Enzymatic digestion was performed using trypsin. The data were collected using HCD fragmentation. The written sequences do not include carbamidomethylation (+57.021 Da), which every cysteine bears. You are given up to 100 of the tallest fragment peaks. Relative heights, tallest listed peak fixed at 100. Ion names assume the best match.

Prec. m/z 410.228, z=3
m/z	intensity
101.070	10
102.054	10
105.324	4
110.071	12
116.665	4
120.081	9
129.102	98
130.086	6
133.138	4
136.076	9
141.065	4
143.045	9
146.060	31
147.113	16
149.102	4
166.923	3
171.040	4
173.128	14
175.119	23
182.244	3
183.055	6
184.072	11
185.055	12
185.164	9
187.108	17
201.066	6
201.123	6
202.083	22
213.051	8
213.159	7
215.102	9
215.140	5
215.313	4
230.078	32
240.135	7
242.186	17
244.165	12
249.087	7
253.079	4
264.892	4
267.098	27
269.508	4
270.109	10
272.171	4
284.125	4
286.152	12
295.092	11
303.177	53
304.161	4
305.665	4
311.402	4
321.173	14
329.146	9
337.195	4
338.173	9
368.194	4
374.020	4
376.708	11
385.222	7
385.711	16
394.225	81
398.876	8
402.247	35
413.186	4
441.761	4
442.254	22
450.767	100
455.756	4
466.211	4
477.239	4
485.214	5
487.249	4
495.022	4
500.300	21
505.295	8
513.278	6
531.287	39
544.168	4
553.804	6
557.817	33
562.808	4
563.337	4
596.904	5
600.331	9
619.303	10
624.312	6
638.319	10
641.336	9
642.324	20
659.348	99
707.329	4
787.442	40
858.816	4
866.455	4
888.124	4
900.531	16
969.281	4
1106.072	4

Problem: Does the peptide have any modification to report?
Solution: Modifications to report: none.

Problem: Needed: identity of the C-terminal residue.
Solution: Arginine, i.e. R.

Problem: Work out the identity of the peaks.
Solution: y1 175.119, y2 303.177, y3 402.247, y4 531.287, y5 659.348, y6 787.442, y6^2 394.225, y7 900.531, y7^2 450.767, y8^2 500.300, y9^2 557.817, b2 230.078, b3 329.146, y2-NH3 286.152, y3-NH3 385.222, y4-H2O 513.278, y5-H2O 641.336, y5-NH3 642.324, y5-H2O^2 321.173, y6-NH3^2 385.711, y7-H2O^2 441.761, y7-NH3^2 442.254, b2-NH3 213.051, a2 202.083, internal-VL-CO 185.164, internal-DV-CO 187.108, internal-VL 213.159, internal-DV 215.102, internal-LK 242.186, imm Q 101.070, imm E 102.054

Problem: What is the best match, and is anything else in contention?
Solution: NDVLKQEVQR, 99%

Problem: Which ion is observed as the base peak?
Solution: That peak, m/z 450.767, is y7^2: the last 7 residues (LKQEVQR), charge 2+.

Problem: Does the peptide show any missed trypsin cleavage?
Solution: 1 (after K5).